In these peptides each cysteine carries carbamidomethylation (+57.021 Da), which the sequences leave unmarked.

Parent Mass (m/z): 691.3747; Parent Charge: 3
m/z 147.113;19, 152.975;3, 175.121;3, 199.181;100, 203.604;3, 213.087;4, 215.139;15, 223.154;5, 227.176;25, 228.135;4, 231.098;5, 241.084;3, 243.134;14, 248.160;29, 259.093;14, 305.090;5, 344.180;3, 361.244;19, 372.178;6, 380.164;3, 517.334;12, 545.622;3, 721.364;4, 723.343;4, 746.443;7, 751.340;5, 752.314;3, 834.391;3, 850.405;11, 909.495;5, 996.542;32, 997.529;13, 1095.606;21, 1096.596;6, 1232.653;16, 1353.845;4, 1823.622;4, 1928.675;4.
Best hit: IIEELNQHVSYTQGVLTK
Estimated probability: 99%
Modified residues: none
Intensity explained: 79%
Backbone bonds with an ion: 10 of 17
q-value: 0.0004
Protein match: Translin (SMACR_06546, A0A8S8ZUJ5)
Residues: 31-48
Organism: Sordaria macrospora
Observed mass: 2071.102 Da
Order taken from the database: E3-Q7, T12-Q13, G14-V15
Labelled peaks:
m/z 147.113;19 y1, 152.975;3 ?, 175.121;3 ?, 199.181;100 a2, 203.604;3 ?, 213.087;4 ?, 215.139;15 internal-LT, 223.154;5 ?, 227.176;25 b2, 228.135;4 internal-LN, 231.098;5 internal-EE-CO, 241.084;3 internal-EE-H2O, 243.134;14 internal-IE, 248.160;29 y2, 259.093;14 internal-EE, 305.090;5 ?, 344.180;3 ?, 361.244;19 y3, 372.178;6 internal-IEE, 380.164;3 ?, 517.334;12 y5, 545.622;3 ?, 721.364;4 ?, 723.343;4 ?, 746.443;7 y7, 751.340;5 ?, 752.314;3 ?, 834.391;3 ?, 850.405;11 ?, 909.495;5 y8, 996.542;32 y9, 997.529;13 ?, 1095.606;21 y10, 1096.596;6 ?, 1232.653;16 y11, 1353.845;4 ?, 1823.622;4 ?, 1928.675;4 ?.

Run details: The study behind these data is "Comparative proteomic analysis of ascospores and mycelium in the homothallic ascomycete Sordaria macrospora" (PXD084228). Taxonomy: Sordaria macrospora. Sample details: genotype: wild type; medium: SWG medium. The peptides come from proteins digested with trypsin. Mass spectrometer: Q Exactive HF. Fragmentation method: HCD.